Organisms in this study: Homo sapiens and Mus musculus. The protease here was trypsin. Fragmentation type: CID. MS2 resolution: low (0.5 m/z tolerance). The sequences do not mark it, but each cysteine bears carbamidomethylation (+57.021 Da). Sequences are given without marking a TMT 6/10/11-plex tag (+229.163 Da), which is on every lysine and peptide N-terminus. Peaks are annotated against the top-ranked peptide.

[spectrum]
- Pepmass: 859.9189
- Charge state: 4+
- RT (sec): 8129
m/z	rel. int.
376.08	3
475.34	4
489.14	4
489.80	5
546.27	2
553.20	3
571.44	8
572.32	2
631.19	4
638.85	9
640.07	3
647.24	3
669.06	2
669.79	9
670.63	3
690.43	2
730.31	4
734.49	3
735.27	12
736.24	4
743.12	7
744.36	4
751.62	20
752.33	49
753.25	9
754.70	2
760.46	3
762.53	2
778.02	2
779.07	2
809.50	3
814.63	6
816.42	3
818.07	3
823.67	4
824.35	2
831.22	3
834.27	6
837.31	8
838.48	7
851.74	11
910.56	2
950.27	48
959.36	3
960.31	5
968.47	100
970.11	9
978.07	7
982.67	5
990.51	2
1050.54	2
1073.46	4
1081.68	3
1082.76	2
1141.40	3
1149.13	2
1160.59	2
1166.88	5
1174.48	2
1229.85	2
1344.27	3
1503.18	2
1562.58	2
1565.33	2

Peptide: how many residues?
Its length is 24 residues.

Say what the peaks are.
968.47  y7
752.33  y12 2+
950.27  y7-H2O
735.27  b8 2+
669.79  b7 2+
638.85  y10 2+
837.31  y6
571.44  b5 2+
1166.88  b16 2+
809.50  y13 2+
1344.27  y22 2+
690.43  y5
1050.54  y17 2+

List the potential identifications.
YKVEYPVMYSTDPENGHMFNCIQR
Reliability: 0.99

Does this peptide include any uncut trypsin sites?
The number of missed sites is 1: after K2.